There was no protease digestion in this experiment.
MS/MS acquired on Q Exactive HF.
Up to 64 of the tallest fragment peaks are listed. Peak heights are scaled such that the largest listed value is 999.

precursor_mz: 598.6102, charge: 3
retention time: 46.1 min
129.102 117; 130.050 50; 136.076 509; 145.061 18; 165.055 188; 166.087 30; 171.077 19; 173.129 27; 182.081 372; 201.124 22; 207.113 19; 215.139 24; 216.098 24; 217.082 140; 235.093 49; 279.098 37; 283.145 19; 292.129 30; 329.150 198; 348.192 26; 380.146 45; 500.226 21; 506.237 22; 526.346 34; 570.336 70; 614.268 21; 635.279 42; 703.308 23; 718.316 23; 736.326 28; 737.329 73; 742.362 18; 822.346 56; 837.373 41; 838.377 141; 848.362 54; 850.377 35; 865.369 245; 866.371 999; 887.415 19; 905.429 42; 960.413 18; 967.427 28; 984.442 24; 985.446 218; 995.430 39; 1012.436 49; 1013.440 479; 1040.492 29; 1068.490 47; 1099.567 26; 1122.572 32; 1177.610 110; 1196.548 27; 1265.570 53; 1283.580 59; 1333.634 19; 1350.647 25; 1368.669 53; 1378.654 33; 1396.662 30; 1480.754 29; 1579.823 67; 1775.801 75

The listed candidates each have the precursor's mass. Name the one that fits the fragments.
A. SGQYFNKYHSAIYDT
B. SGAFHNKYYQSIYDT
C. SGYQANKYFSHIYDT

Option B. Matched b and y ion counts: 4 for A, 11 for B and 4 for C.

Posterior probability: 99%
Identified fragments: 136.076 immonium Y, 145.061 b2+, 216.098 b3+, 217.082 y2-H2O+, 235.093 y2+, 380.146 y3-H2O+, 500.226 b5+, 614.268 b6+, 742.362 b7+, 887.415 b8-H2O+, 905.429 b8+, 1040.492 a9+, 1068.490 b9+, 1196.548 b10+, 1265.570 b11-H2O+, 1283.580 b11+, 1368.669 a12+, 1378.654 b12-H2O+, 1396.662 b12+
Apparently also in the isolation window: YARDETEFY/2 at m/z 597.26, with 182.081 y1+, 329.150 y2+, 506.237 b4+, 635.279 b5+, 736.326 b6+, 865.369 b7+, 1012.436 b8+